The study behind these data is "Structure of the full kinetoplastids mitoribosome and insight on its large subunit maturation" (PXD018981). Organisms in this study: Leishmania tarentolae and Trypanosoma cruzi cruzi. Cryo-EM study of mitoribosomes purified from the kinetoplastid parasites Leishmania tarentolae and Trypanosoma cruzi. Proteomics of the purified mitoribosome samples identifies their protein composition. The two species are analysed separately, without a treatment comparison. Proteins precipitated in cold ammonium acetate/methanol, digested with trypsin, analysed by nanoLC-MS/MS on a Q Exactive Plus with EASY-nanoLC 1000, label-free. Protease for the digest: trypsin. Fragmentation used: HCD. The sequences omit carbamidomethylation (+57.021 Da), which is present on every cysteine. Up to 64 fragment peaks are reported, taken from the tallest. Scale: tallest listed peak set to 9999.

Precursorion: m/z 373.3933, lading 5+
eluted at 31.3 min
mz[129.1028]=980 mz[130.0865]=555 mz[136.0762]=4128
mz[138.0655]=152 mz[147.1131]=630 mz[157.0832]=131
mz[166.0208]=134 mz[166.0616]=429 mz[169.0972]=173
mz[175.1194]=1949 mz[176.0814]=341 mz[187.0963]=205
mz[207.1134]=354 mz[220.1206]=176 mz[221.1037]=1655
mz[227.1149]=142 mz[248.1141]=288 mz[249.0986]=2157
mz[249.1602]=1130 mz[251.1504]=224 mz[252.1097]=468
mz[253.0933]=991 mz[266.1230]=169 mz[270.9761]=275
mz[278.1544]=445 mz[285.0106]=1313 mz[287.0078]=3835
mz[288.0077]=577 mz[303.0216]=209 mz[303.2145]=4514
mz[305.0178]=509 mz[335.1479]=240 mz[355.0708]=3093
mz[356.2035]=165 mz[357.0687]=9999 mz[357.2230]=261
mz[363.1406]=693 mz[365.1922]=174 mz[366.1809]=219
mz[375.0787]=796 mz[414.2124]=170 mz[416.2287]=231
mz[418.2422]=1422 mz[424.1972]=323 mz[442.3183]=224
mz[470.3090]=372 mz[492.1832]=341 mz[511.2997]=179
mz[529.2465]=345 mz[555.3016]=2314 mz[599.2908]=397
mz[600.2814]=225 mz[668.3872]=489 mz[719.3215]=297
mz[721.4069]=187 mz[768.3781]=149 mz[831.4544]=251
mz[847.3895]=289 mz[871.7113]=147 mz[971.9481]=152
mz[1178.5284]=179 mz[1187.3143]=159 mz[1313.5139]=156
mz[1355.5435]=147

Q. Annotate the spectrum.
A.
Imm-Y: 136.0762
y1: 175.1194
b2-H2O: 248.1141
b2-NH3: 249.0986
b2: 266.1230
y4^2: 278.1544
y2: 303.2145
int(ARQ): 356.2035
b3-NH3: 363.1406
int(IHD): 366.1809
int(YIH): 414.2124
y6^2: 416.2287
y3: 418.2422
b7-NH3^2: 424.1972
b4-NH3: 492.1832
int(YIHD): 529.2465
y4: 555.3016
y5: 668.3872
b6-NH3: 719.3215
y6: 831.4544
b7-NH3: 847.3895
b10-NH3: 1178.5284

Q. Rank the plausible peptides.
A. QHNEARQPAYIHDKR
Assignment confidence: 0.99